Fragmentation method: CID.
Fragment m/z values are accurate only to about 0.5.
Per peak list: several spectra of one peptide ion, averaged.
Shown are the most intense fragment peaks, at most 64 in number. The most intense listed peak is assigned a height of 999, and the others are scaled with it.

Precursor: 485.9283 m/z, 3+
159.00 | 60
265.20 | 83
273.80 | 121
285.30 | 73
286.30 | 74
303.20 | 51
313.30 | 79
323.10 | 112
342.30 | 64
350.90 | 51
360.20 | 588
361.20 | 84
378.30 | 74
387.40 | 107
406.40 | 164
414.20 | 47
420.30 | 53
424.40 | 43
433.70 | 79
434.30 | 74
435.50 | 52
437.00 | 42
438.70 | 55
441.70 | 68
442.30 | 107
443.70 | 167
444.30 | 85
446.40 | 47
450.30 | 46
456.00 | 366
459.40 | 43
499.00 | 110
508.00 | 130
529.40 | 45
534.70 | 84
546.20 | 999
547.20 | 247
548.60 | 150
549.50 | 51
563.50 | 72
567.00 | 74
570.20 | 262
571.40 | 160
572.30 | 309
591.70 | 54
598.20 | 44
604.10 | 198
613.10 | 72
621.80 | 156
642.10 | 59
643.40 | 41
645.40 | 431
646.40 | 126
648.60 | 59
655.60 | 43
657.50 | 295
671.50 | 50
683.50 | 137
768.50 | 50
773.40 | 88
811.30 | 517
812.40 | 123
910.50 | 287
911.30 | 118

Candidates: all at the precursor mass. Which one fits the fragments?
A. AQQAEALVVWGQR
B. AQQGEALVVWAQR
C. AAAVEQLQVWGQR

Option C, AAAVEQLQVWGQR.

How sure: 99%
Assigned peaks: 159.00 (immonium W), 273.80 (y4 2+), 303.20 (y2), 313.30 (b4), 323.10 (y5 2+), 360.20 (y3), 361.20 (y3 isotope), 387.40 (y6 2+), 406.40 (b8 2+), 442.30 (b5), 443.70 (y7 2+), 456.00 (b9 2+), 508.00 (y8 2+), 546.20 (y4), 547.20 (y4 isotope), 548.60 (b10 2+), 570.20 (b6), 572.30 (y9 2+), 621.80 (y10 2+), 645.40 (y5), 646.40 (y5 isotope), 657.50 (y11 2+), 683.50 (b7), 773.40 (y6), 811.30 (b8), 812.40 (b8 isotope), 910.50 (b9)